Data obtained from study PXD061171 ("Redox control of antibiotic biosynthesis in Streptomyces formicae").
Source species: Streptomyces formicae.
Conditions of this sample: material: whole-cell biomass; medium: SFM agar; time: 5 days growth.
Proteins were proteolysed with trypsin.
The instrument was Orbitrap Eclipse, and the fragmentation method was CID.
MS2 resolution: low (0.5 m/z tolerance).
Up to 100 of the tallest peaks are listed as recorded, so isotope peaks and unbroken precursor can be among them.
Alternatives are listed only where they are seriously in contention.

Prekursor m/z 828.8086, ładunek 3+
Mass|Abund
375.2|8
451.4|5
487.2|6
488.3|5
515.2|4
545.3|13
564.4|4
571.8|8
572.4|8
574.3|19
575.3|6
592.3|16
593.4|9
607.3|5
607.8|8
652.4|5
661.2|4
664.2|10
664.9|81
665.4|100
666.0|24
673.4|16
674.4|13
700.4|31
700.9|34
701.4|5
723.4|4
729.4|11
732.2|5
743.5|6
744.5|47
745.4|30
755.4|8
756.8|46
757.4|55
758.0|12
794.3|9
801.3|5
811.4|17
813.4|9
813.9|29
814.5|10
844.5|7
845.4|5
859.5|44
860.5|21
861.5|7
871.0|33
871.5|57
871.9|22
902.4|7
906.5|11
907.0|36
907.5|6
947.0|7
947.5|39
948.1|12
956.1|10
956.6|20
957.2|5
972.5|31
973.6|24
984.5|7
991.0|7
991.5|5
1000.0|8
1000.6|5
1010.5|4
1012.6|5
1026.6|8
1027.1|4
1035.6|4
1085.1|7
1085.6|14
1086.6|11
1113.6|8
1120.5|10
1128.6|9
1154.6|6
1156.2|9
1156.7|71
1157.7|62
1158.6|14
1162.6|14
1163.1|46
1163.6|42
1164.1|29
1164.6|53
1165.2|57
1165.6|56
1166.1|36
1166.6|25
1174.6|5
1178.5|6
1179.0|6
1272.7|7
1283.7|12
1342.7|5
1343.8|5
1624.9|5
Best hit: [TMTpro]-TADRLPAIADALLDAVSAVAAR, probability 0.99
Precursor error: +0.3 ppm
Share of listed intensity explained: 41%
Backbone bonds with an ion: 11 of 21
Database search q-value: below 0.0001
Protein: Transcriptional regulator, IclR family (KY5_0318, A0A291Q1G9)
Protein positions: 219-240
Ion assignments: y5 = 487.2 | y6 = 574.3 | y7 = 673.4 | y8 = 744.5 | y9 = 859.5 | y10 = 972.5 | y11 = 1085.6 | y12 = 1156.7 | y14 = 1342.7 | b3 = 592.3 | b8++ = 571.8 | b10++ = 665.4 | b11++ = 700.9 | b12++ = 756.8 | b13++ = 813.9 | b14++ = 871.5 | b15++ = 906.5 | b16++ = 956.1 | b20++ = 1120.5 | b5-NH3 = 844.5 | b7-NH3 = 1012.6 | a3 = 564.4 | y6 isotope = 575.3 | y8 isotope = 745.4 | b5-NH3 isotope = 845.4 | y9 isotope = 860.5 | y10 isotope = 973.6 | y11 isotope = 1086.6 | y12 isotope = 1157.7 | y14 isotope = 1343.8